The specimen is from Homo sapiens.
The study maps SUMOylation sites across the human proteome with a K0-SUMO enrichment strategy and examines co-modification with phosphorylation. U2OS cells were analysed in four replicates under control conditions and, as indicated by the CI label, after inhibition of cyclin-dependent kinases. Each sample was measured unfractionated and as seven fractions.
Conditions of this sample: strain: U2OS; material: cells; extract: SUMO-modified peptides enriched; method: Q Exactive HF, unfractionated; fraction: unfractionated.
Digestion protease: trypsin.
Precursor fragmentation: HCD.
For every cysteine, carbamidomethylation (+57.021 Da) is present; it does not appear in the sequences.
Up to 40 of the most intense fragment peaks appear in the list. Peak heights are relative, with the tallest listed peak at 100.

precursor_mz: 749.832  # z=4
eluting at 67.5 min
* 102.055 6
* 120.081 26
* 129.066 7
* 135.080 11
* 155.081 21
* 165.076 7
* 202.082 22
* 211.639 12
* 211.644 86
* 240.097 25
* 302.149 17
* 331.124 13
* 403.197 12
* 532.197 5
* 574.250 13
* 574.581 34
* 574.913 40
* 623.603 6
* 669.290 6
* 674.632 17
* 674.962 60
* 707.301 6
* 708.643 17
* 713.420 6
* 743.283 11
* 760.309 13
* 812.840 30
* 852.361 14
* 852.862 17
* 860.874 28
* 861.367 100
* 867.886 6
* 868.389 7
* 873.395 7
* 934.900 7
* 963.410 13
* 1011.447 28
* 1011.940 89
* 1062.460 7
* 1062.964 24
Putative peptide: SNENSEVITPGFPPNHDQ[+0.9840]GEQYEHNR (prob. 25%); else SNENSEVITPGFPPNHDQGEQYEHN[+0.9840]R (prob. 25%); else SNENSEVITPGFPPN[+0.9840]HDQGEQYEHNR (prob. 20%); else SNENSEVITPGFPPNHDQGEQ[+0.9840]YEHNR (prob. 15%)
Source protein: Zinc transporter ZIP10 (SLC39A10, Q9ULF5); Location: 240-265; Organism: Homo sapiens
Peaks accounted for (top candidate):
| m/z | ion |
|---|---|
| 102.055 | imm. E |
| 120.081 | imm. F |
| 155.081 | internal-PG |
| 202.082 | b2 |
| 302.149 | internal-PGF |
| 331.124 | b3 |
| 403.197 | internal-TPGF |
| 532.197 | b5 |
| 574.581 | y14^3 |
| 574.913 | y14^3 isotope |
| 623.603 | y15^3 |
| 674.962 | y17^3 |
| 708.643 | y18^3 |
| 743.283 | b7-NH3 |
| 760.309 | b7 |
| 812.840 | y13^2 |
| 852.361 | y14-H2O^2 |
| 852.862 | y14-H2O^2 isotope |
| 861.367 | y14^2 |
| 873.395 | b8 |
| 934.900 | y15^2 |
| 963.410 | y16^2 |
| 1011.447 | b19^2 |
| 1011.940 | y17^2 |
| 1062.460 | y18^2 |